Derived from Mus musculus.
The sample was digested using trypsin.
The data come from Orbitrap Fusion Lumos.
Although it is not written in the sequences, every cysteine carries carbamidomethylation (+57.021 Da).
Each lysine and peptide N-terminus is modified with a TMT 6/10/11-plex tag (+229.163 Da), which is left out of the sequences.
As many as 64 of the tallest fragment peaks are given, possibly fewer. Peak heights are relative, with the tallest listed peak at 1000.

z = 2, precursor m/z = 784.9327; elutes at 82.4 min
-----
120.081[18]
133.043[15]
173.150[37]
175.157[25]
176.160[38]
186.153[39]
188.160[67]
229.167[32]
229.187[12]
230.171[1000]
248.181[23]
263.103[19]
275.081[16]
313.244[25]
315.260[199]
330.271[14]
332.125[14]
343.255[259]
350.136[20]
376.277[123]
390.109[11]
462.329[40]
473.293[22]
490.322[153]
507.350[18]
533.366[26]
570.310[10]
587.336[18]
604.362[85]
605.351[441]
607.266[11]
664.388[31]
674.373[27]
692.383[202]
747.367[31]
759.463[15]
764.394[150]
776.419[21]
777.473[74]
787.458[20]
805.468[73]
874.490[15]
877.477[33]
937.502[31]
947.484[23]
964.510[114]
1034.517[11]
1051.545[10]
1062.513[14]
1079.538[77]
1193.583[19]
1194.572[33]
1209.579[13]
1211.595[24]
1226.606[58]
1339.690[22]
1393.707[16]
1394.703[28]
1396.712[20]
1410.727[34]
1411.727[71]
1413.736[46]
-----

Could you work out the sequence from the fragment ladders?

The precursor is at m/z 784.9327, its charge is 2+, and its neutral mass is 1567.851 Da.

y series read C-terminus first; origin at water plus a proton (19.018):
y1 376.277: +357.259 = K(+229.16)
y3 604.362: +228.085 = a gap consistent with M + P, or N + N
y4 764.394: +160.032 = C(+57.02)
y5 877.477: +113.083 = L/I
y6 964.510: +87.033 = S
y8 1226.606: +262.096 = a gap consistent with D + F, or M + M
From: last y ion; to: whole peptide (MH+); difference: 342.25 = L/I with the terminal +229.16

b series from the N-terminal end, starting value H+ (1.007):
b1 343.255: +342.248 = L/I with the terminal +229.16
b2 490.322: +147.067 = F
b3 605.351: +115.029 = D
b4 692.383: +87.032 = S
b5 805.468: +113.085 = L/I
b7 1079.538: +274.070 = a gap consistent with C(+57.02) + N
b8 1193.583: +114.045 = N
End of the b ladder to MH+ - H2O: 357.26 = K(+229.16)

The complement of y 604.362 lies 114.03 from b 1079.538: N

Peptide match LFDSICNNK; calc. mass 1567.843 Da. Caveat: nothing in these steps tells L from I.

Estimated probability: 99%
Identified fragments: 120.081: F immonium | 133.043: C(cam) immonium | 230.171: cleaved tag | 263.103: FD internal | 275.081: CN internal | 315.260: a_1 | 332.125: FDS-H2O internal | 343.255: b_1 | 350.136: FDS internal | 376.277: y_1 | 462.329: a_2 | 473.293: y_2-NH3 | 490.322: b_2 | 587.336: b_3-H2O | 604.362: y_3 | 605.351: b_3 | 664.388: a_4 | 674.373: b_4-H2O | 692.383: b_4 | 747.367: y_4-NH3 | 764.394: y_4 | 776.419: precursor-NH3^2 | 777.473: a_5 | 787.458: b_5-H2O | 805.468: b_5 | 877.477: y_5 | 947.484: b_6-H2O | 964.510: y_6 | 1051.545: a_7 | 1062.513: b_7-NH3 | 1079.538: b_7 | 1193.583: b_8 | 1209.579: y_8-NH3 | 1226.606: y_8